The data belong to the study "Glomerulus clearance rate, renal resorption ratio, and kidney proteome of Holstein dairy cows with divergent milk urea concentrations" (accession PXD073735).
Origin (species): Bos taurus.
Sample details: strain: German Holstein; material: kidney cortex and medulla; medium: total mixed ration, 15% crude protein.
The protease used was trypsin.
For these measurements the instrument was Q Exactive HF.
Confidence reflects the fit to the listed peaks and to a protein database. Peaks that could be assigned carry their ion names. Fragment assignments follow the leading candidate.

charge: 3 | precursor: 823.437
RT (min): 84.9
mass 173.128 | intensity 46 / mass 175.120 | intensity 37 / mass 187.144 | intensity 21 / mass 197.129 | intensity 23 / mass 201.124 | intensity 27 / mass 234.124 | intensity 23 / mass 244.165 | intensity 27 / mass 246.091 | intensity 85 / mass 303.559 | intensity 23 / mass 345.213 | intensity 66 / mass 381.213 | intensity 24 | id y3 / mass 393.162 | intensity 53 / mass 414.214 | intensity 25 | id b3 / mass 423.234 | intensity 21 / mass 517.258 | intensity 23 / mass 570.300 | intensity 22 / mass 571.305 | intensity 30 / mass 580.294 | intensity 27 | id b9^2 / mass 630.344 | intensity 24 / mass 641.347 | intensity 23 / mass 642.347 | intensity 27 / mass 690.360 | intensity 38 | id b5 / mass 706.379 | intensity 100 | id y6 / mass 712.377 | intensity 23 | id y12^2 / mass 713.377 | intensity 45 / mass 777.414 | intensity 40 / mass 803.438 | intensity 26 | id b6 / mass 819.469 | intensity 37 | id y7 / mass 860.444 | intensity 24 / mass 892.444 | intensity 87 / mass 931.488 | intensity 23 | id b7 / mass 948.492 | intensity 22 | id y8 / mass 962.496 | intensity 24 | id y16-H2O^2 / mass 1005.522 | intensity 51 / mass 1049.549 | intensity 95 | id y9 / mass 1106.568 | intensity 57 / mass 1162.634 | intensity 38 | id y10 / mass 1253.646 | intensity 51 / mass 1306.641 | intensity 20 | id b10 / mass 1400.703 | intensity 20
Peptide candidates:
1. IHYLYLQNNFITELPVESFK	confident, 99%
Modifications: none
Matched intensity: 35%
Bond coverage: 12 of 19
Source protein: Prolargin (PRELP, Q9GKN8)
Organism: Bos taurus
Observed mass: 2467.289 Da
Apparently also in the isolation window: MNFFTLNFLGDPTK (2+), giving b2 246.091, y3 345.213, b3 393.162, y5 517.258, y6 630.344, y7 777.414